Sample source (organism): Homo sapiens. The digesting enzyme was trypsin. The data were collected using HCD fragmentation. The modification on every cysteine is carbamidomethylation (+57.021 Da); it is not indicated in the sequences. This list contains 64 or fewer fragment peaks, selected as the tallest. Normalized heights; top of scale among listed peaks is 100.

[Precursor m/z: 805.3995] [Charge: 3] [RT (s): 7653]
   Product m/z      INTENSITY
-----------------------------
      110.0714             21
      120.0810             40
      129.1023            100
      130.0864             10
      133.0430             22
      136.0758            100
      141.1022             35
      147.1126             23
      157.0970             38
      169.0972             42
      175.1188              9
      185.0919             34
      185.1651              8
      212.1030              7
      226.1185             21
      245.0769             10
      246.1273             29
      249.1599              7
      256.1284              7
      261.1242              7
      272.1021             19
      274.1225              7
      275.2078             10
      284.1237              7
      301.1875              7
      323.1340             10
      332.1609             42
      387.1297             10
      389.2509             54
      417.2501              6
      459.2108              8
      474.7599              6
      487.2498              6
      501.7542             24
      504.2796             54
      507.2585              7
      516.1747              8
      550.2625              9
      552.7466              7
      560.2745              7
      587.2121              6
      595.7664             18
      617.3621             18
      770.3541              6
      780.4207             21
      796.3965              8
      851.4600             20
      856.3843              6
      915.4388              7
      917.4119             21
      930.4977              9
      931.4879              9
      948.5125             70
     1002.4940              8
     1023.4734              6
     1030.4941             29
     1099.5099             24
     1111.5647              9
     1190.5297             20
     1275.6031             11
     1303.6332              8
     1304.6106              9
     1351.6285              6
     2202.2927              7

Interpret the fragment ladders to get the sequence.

Neutral mass 2413.177 Da (precursor m/z 805.3995, 3+).

y series read C-terminus first; origin at water plus a proton (19.018):
y1 147.1126: +128.0948 = K
y2 275.2078: +128.0952 = K
y3 389.2509: +114.0431 = N
y4 504.2796: +115.0287 = a mass that would fit D
y5 617.3621: +113.0825 = L/I
y6 780.4207: +163.0586 = Y
y7 851.4600: +71.0393 = A
y8 948.5125: +97.0525 = P
y9 1111.5647: +163.0522 = Y
Remainder from the last y ion to MH+: 1302.62 = a gap that this step does not resolve

b-ion ladder, read starting at the N-terminus, from a single proton (1.007):
b2 185.0919: +184.0846 = a gap consistent with P + S
b3 256.1284: +71.0365 = A
b 770.3541: +514.2257 = a gap that this step does not resolve
b 917.4119: +147.0578 = F
b 1030.4941: +113.0822 = L/I
b 1190.5297: +160.0356 = C(+57.02)

From b 1190.5297, y 1111.5647 and the neutral mass: 113.10 = L/I

The steps fix <gap 184.0846>A<gap 514.2257>FLCLYPAYL<gap 115.0287>NKK, where a mass stands for residues that they leave open. L is written for L/I.

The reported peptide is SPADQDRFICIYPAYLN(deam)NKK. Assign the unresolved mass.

SP accounts for the 184.0846 gap (calc. 184.085).
DQDR accounts for the 514.2257 gap (calc. 514.214).
N(deam) accounts for the 115.0287 gap (calc. 115.027).
Total: 2413.174 Da calculated, 2413.177 Da from the precursor.

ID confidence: high, 95%
Annotation:
| m/z | ion |
|---|---|
| 120.0810 | imm F |
| 129.1023 | y1-18 |
| 130.0864 | y1-17 |
| 133.0430 | imm C(cam) |
| 136.0758 | imm Y |
| 141.1022 | PA-28 internal |
| 147.1126 | y1 |
| 157.0970 | a2 |
| 169.0972 | PA internal |
| 185.0919 | b2 |
| 246.1273 | IC-28 internal |
| 256.1284 | b3 |
| 261.1242 | YP internal |
| 274.1225 | IC internal |
| 275.2078 | y2 |
| 284.1237 | PAD internal |
| 332.1609 | YPA internal |
| 389.2509 | y3 |
| 459.2108 | b8(2+) |
| 474.7599 | y8(2+) |
| 487.2498 | y4-17 |
| 504.2796 | y4 |
| 560.2745 | PAYLN(deam) internal |
| 595.7664 | b10(2+) |
| 617.3621 | y5 |
| 770.3541 | b7 |
| 780.4207 | y6 |
| 851.4600 | y7 |
| 917.4119 | b8 |
| 931.4879 | y8-17 |
| 948.5125 | y8 |
| 1002.4940 | a9 |
| 1030.4941 | b9 |
| 1111.5647 | y9 |
| 1190.5297 | b10 |